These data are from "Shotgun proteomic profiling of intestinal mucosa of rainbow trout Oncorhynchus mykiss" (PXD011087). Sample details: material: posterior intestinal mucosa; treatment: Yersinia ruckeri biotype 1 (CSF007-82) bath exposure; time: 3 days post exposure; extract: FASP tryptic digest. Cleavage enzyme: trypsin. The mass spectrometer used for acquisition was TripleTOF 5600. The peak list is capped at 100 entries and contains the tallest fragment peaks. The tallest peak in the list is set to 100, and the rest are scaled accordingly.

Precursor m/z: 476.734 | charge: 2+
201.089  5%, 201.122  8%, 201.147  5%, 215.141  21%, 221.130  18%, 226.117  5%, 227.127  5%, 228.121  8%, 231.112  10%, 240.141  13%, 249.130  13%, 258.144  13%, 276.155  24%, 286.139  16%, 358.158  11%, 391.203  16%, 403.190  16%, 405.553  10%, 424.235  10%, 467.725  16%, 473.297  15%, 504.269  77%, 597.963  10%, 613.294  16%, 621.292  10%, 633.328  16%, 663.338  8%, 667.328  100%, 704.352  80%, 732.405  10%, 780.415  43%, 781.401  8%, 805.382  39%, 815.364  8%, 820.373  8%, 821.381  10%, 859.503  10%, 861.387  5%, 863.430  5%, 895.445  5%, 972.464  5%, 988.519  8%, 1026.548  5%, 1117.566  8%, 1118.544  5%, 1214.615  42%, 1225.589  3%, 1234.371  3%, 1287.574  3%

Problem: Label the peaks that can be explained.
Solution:
- 276.155: y2 +EK
- 504.269: y4 +ID
- 667.328: y5 +Y
- 780.415: y6 +L
- 895.445: y7 +D
- 286.139: b3 +GDL
- 258.144: a3
- 467.725: prec-H2O^2
- 358.158: internal-IDE

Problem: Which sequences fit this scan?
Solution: GDLYIDEK
Conf.: 0.99

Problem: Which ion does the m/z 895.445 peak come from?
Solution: m/z 895.445 is y7: the last 7 residues (DLYIDEK), charge 1+.

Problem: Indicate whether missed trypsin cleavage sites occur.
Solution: No.

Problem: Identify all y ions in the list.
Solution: y2, y4, y5, y6 and y7.

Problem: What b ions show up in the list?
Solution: b3.